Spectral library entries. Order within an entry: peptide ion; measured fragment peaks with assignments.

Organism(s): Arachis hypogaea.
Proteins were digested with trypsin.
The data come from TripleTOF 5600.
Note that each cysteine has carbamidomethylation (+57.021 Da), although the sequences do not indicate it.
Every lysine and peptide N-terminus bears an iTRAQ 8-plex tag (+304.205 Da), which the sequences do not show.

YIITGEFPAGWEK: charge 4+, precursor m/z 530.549
-----
130.064 (18)
132.079 (21)
141.098 (33)
143.104 (22)
145.098 (18)
159.073 (20)
159.088 (57) = imm(W)
169.094 (19)
171.146 (15)
175.116 (45)
200.139 (18)
201.183 (49)
216.113 (14)
219.192 (32)
226.117 (29) = int(PAG)
288.109 (17)
288.124 (16)
304.223 (15)
305.160 (14)
305.208 (21) = tag ion
384.207 (16)
401.185 (20)
418.211 (23)
418.291 (27)
434.254 (57)
440.285 (15) = a1
451.325 (56) = y1
468.269 (98) = b1
468.286 (70)
468.298 (28)
508.285 (16)
508.299 (15)
517.280 (37)
519.845 (23)
547.342 (75)
553.373 (22) = a2
562.359 (18) = y2-H2O
580.353 (26) = y2
581.354 (100) = b2
581.382 (24)
600.408 (20)
616.337 (29)
616.361 (31)
618.397 (17)
618.422 (15)
621.369 (30)
646.412 (39)
694.436 (20) = b3
715.408 (14)
716.421 (21)
734.454 (72)
734.481 (26)
760.419 (14)
760.450 (50)
760.481 (29)
873.517 (16)
873.546 (15)
873.573 (14)
896.543 (22)
896.599 (15)
898.569 (14)
981.560 (18) = b6
991.547 (15) = y6
1038.649 (31)
-----
Match probability: 0.99

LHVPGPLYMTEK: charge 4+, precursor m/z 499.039
-----
104.049 (15)
110.067 (60)
127.083 (7)
129.100 (6)
136.072 (69)
138.032 (15)
140.049 (6)
141.093 (17)
143.099 (19)
145.092 (11)
145.102 (18)
147.104 (15)
155.077 (40)
159.086 (12)
183.145 (23)
188.141 (7)
201.179 (47)
203.100 (12)
203.182 (15)
205.189 (10)
211.142 (7)
215.119 (6)
219.180 (7)
219.190 (25)
221.191 (11)
224.135 (7)
240.168 (6)
252.132 (28) = int(PGP)
305.196 (8)
305.208 (29)
337.223 (37)
365.215 (23)
376.251 (5)
390.301 (9) = a1
400.217 (7)
418.294 (92) = b1
442.264 (6)
451.318 (67) = y1
510.308 (6)
527.352 (21) = a2
527.372 (12)
528.282 (6) = int(PGPLY)
555.349 (42)
555.356 (100) = b2
580.361 (24) = y2
626.420 (18) = a3
626.449 (7)
654.414 (26)
654.424 (77) = b3
654.450 (10)
681.385 (8)
681.403 (13) = y3
681.421 (13)
683.331 (5)
728.351 (25)
728.365 (7)
808.495 (46) = b5
808.509 (10)
877.550 (7)
910.484 (6)
990.638 (16) = a7
1018.639 (31) = b7
1153.706 (8) = a8
1181.716 (9) = b8
-----
Match probability: 0.99

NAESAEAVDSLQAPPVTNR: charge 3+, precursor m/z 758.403
-----
110.064 (37)
136.068 (26)
138.031 (30)
141.089 (30)
143.095 (26)
147.103 (24)
159.086 (22)
159.100 (28)
160.081 (26)
161.105 (26)
162.097 (28)
163.091 (26)
175.114 (46)
201.177 (61)
219.189 (43)
282.128 (22)
305.211 (26) = tag ion
323.210 (23)
360.203 (17)
369.225 (24)
410.192 (23)
419.239 (24)
419.263 (24) = b1
420.230 (25)
442.238 (17)
451.318 (24)
469.222 (22)
490.291 (26) = b2
508.342 (19)
548.362 (35)
554.264 (23)
579.354 (29)
580.372 (22)
586.330 (56) = y5
591.298 (17)
599.316 (17) = y11²⁺
609.403 (23)
619.343 (28) = b3
666.371 (29)
677.321 (19)
677.372 (24)
683.367 (39)
683.405 (100)
706.378 (39) = b4
708.430 (34)
720.412 (20)
754.418 (17) = y7
777.421 (24)
792.406 (20)
836.398 (23)
882.466 (20) = y8
906.441 (22) = b6
906.484 (31)
938.466 (21)
957.442 (19)
977.500 (37) = b7
977.553 (28) = y9-H2O
1008.500 (30)
1077.567 (23)
1079.607 (23)
1082.589 (21) = y10
1191.592 (18) = b9
1260.600 (18) = b10-H2O
1383.781 (18)
-----
Match probability: 0.99